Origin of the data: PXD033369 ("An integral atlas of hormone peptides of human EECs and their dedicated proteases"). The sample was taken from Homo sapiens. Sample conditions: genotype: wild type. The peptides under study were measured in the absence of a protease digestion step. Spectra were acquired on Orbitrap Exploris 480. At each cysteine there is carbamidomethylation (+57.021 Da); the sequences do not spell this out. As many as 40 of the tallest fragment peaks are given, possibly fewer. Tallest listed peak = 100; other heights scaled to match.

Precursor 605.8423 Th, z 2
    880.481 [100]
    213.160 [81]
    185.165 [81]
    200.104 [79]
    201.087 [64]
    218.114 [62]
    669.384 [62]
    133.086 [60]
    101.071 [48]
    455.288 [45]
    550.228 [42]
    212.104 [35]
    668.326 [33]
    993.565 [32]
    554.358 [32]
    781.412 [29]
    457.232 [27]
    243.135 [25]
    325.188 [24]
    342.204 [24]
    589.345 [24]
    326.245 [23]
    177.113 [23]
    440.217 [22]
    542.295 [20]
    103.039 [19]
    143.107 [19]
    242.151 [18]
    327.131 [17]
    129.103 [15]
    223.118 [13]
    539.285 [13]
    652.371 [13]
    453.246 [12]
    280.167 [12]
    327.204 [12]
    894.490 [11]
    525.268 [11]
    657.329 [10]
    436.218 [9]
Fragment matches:
ion	m/z
y2 +QA	218.11
y5 +PNI	542.30
y6 +D	657.33
b2 +LV	213.16
b3 +L	326.25
b4 +E	455.29
b5 +V	554.36
b6 +D	669.38
b8 +PN	880.48
b9 +I	993.57
y2-H2O	200.10
y2-NH3	201.09
y5-NH3	525.27
a2	185.17
internal-PN	212.10
internal-IQ	242.15
internal-LE	243.14
internal-PNI	325.19
internal-DPN	327.13
internal-VLE	342.20
internal-DPNI	440.22
internal-PNIQ	453.25
internal-LEVD	457.23
Q immonium	101.07
Top hit: LVLEVDPNIQA, probability 0.99
Modified residues: none
Calculated mass: 1209.6605 Da
Precursor error: +7.9 ppm
Matched intensity: 73%
Bond coverage: 7 of 10
Neutral mass: 1209.670 Da